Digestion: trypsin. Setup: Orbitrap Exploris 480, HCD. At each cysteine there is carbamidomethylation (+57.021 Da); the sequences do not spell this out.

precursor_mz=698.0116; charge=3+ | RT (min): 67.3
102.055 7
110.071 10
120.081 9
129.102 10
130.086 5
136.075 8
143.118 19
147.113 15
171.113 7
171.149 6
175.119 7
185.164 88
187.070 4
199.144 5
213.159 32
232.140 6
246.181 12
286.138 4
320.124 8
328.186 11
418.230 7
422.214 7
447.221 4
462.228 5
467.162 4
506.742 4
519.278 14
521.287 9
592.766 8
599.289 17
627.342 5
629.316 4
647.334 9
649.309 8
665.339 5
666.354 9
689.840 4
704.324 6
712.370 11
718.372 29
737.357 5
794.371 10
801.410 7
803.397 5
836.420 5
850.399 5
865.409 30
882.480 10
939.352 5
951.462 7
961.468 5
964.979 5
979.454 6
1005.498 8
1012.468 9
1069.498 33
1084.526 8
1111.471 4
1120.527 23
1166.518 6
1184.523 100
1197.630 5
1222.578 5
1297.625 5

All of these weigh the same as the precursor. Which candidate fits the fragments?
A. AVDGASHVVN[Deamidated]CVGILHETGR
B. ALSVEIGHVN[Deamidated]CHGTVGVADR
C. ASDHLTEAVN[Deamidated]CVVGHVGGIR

Answer: A, AVDGASHVVN[Deamidated]CVGILHETGR. Series b and y, matched ions: 13 for A, 1 for B and 1 for C.

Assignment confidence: 98%
Fragment ions: imm. E 102.055, imm. H 110.071, a2 143.118, b2 171.113, y1 175.119, y2 232.140, b3 286.138, y4 462.228, y5 599.289, y6 712.370, b8 737.357, b9 836.420, y8 882.480, b10 951.462, y18^2+ 961.468, b11 1111.471